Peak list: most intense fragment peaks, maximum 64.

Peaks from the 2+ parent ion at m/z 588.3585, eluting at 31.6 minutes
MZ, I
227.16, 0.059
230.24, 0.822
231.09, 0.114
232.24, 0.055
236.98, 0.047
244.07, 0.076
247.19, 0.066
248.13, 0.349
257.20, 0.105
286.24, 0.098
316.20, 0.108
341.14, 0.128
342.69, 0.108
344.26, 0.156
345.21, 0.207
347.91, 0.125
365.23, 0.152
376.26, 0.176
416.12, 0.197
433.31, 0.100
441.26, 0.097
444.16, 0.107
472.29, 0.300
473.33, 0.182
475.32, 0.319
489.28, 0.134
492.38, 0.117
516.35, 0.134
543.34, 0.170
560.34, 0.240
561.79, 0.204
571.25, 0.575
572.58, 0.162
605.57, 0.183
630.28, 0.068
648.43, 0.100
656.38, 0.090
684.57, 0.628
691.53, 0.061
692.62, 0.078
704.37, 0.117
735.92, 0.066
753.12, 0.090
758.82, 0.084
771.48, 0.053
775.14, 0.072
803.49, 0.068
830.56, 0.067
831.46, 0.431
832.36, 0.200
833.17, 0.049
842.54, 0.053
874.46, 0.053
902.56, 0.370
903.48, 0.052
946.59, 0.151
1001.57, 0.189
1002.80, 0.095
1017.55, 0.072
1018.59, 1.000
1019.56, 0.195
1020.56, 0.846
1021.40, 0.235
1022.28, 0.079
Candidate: [+229.1629]-NQVIFAVR [0.99]
Modifications: a TMT 6/10/11-plex tag on the N-terminus
Calculated monoisotopic mass: 1174.7025 Da
Intensity explained: 33%
Bonds covered: 7 of 7
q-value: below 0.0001
Species: Mus musculus
Observed mass: 1174.702 Da
Stretches of unproven order: none
Peaks accounted for:
345.21 → y3+
492.38 → y4+
704.37 → y6+
344.26 → b1+
472.29 → b2+
571.25 → b3+
684.57 → b4+
831.46 → b5+
902.56 → b6+
1001.57 → b7+
257.20 → y2-NH3+
316.20 → a1+
543.34 → a3+
656.38 → a4+
803.49 → a5+
874.46 → a6+
832.36 → b5+ M+1
903.48 → b6+ M+1

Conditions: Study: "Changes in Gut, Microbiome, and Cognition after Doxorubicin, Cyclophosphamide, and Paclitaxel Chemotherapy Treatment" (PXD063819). Biological source: Mus musculus. Protease for the digest: trypsin. The peptides were measured on Orbitrap Eclipse. Fragments were measured at unit resolution, so match them within 0.5 m/z.